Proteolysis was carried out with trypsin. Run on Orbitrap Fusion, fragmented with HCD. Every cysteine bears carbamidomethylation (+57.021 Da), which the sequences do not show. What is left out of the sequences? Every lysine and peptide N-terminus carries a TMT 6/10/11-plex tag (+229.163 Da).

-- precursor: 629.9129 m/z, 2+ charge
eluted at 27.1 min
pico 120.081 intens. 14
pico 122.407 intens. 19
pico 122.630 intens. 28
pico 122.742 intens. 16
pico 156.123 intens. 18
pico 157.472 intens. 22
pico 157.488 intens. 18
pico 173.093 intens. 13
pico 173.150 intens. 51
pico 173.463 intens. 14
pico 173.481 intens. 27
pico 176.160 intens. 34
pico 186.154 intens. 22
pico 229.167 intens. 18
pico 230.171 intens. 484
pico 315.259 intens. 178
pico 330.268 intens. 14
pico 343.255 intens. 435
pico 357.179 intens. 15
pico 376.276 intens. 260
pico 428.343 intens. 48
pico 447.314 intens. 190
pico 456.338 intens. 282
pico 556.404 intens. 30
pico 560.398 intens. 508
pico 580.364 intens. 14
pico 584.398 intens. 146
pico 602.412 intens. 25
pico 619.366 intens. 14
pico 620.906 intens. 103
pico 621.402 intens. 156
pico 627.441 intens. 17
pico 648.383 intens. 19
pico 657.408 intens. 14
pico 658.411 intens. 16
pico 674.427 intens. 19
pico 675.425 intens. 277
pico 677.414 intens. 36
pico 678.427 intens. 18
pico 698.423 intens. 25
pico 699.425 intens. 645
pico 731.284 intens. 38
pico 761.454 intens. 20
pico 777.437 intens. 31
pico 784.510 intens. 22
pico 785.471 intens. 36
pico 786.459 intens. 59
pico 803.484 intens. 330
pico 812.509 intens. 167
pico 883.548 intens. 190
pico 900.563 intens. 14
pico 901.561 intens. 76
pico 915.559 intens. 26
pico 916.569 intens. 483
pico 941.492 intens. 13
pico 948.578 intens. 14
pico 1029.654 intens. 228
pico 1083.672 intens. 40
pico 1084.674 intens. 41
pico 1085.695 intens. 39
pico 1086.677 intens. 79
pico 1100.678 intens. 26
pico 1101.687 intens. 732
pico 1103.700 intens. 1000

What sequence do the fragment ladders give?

Neutral precursor mass: 1257.811 Da, from m/z 629.9129 at charge 2+.

The y ladder begins at 19.018 (water plus a proton) and is read from the C-terminus:
y1 376.276: +357.258 = K(+229.16)
y2 447.314: +71.038 = A
y3 560.398: +113.084 = L/I
y4 675.425: +115.027 = D
y5 803.484: +128.059 = Q
y6 916.569: +113.085 = L/I
Last y ion to whole peptide (MH+): 342.25 = L/I with the terminal +229.16

b ions: N-terminus first, starting mass one proton (1.007):
b1 343.255: +342.248 = L/I with the terminal +229.16
b2 456.338: +113.083 = L/I
b3 584.398: +128.060 = Q
b4 699.425: +115.027 = D
b5 812.509: +113.084 = L/I
b6 883.548: +71.039 = A
Delta mass, final b ion to full peptide (MH+ minus water): 357.26 = K(+229.16)

Spectrum assigned to LLQDLAK (calc. 1257.806 Da). Telling L from I takes more than these masses.

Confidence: 99%
Annotation: 699.43: b4, 560.40: y3, 230.17: cleaved tag, 916.57: y6, 343.26: b1, 803.48: y5, 456.34: b2, 675.43: y4, 376.28: y1, 883.55: b6, 447.31: y2, 315.26: a1, 812.51: b5, 621.40: p-NH3^2, 584.40: b3, 620.91: p-H2O^2, 786.46: y5-NH3, 428.34: a2, 785.47: y5-H2O, 556.40: a3, 784.51: a5, 357.18: int. LQD, 657.41: y4-H2O